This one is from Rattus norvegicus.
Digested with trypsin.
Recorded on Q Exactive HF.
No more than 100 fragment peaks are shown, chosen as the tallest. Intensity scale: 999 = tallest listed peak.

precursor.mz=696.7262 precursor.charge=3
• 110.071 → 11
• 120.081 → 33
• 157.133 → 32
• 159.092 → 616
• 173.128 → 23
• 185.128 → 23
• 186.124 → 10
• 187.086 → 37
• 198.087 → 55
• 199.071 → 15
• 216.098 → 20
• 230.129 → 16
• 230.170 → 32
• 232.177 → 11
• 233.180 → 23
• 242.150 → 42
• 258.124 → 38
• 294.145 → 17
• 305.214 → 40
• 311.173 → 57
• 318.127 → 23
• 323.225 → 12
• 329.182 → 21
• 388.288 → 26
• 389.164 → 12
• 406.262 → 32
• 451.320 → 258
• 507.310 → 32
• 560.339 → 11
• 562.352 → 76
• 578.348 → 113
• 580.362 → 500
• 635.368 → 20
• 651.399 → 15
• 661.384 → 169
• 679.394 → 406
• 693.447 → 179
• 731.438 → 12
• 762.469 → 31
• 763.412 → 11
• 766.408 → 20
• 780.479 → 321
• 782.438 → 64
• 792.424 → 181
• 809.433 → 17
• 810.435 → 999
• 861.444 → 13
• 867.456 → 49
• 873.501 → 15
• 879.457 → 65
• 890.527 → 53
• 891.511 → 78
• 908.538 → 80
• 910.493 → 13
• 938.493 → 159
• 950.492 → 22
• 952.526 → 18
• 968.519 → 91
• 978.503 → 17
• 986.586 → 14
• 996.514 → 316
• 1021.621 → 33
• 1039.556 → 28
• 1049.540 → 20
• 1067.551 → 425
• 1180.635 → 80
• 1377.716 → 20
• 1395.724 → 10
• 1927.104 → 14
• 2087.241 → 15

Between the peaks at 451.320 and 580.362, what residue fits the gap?
A gap of 129.042 fits glutamate (E), residue mass 129.043.

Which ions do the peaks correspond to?
157.133  AL-CO internal
159.092  imm W
185.128  AL internal
198.087  QS-H2O internal
216.098  QS internal
230.129  WA-CO internal
242.150  LQ internal
258.124  WA internal
305.214  tag ion
311.173  LQS-H2O internal
318.127  MW internal
329.182  LQS internal
389.164  MWA internal
406.262  b1
451.320  y1
507.310  b2
560.339  b3-H2O
562.352  y2-H2O
578.348  b3
580.362  y2
651.399  a4
661.384  b4-H2O
679.394  b4
693.447  y3
762.469  y4-H2O
780.479  y4
782.438  a5
792.424  b5-H2O
810.435  b5
890.527  y5-H2O
891.511  y5-NH3
908.538  y5
968.519  a6
978.503  b6-H2O
996.514  b6
1021.621  y6
1039.556  a7
1049.540  b7-H2O
1067.551  b7
1180.635  b8
1377.716  b10-H2O
1395.724  b10

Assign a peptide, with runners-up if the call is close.
1) [TMTpro]-TTATMWALQSIEK[TMTpro], probability 0.99

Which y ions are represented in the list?
y1, y2, y3, y4, y5 and y6.

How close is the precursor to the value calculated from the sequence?
The computed m/z is 696.7267; the error is therefore -0.7 ppm.

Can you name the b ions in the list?
b1, b2, b3, b4, b5, b6, b7, b8 and b10.